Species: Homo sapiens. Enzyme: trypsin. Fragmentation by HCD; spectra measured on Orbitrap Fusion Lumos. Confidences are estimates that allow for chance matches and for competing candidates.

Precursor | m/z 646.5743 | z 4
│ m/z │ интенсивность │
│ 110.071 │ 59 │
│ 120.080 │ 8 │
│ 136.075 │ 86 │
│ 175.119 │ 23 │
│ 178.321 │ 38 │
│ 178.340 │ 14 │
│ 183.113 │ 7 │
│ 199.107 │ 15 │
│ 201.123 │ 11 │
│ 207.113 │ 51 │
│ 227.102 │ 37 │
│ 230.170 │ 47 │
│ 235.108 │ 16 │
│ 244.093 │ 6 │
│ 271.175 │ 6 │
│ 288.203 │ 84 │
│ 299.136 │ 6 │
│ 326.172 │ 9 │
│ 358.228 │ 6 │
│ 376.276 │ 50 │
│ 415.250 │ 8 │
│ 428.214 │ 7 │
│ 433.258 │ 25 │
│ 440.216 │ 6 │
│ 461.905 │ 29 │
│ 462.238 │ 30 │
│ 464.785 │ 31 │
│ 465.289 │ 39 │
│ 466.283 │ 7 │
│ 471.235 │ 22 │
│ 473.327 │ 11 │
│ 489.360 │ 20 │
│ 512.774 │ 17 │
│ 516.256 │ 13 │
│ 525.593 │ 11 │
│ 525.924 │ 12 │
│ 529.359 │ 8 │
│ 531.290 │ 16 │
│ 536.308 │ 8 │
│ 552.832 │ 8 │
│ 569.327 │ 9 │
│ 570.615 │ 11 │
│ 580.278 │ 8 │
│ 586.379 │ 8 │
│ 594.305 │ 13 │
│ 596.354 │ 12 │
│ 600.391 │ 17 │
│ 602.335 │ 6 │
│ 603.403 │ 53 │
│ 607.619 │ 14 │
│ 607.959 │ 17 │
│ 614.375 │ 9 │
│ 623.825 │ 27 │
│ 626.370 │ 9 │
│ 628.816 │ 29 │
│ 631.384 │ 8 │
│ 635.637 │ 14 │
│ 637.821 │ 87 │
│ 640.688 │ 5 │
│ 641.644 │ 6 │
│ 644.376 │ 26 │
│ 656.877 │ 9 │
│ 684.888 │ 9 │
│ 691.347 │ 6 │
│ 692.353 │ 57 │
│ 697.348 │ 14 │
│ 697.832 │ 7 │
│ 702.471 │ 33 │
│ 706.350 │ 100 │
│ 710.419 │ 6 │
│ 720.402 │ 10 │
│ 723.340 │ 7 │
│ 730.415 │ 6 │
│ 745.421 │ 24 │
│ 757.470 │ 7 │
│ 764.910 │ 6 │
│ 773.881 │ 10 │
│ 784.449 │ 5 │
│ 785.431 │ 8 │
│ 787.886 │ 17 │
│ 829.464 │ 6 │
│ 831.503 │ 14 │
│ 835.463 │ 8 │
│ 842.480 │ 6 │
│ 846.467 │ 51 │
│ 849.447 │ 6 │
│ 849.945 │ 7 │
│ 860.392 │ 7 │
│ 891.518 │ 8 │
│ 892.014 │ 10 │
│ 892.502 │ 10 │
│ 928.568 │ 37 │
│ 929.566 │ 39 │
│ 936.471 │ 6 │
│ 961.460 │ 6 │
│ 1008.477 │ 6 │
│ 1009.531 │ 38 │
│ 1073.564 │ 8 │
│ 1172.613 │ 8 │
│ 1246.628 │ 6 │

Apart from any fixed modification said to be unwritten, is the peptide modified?
Yes (a TMT 6/10/11-plex tag on the N-terminus).

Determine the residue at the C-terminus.
Arginine (R)

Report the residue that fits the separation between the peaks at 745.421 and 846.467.
The observed gap, 101.046, agrees with the residue mass of threonine (T), 101.048.

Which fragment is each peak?
110.071  H immonium
136.075  Y immonium
175.119  y1
230.170  intact tag
244.093  internal-QD
271.175  y2-NH3
288.203  y2
358.228  b1
415.250  b2
471.235  b11(3+)
512.774  b8(2+)
525.593  b12(3+)
525.924  b12(3+) M+1
531.290  y4
569.327  b4
594.305  b9(2+)
626.370  y5-H2O
628.816  b10-H2O(2+)
637.821  b10(2+)
644.376  y5
697.348  b11-H2O(2+)
697.832  b11-NH3(2+)
706.350  b11(2+)
745.421  y6
787.886  b12(2+)
846.467  y7
961.460  b15-H2O(2+)
1009.531  y8

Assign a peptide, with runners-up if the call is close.
[TMT6plex]-QGPGPSRDYSHYYTTIQDLR 99%

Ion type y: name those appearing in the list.
y1, y2, y4, y5, y6, y7 and y8.

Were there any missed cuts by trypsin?
1 left uncut: after R7.

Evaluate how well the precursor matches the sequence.
Calc. m/z 646.5752, error -1.4 ppm.

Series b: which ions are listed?
b1, b2, b4, b8, b9, b10, b11 and b12.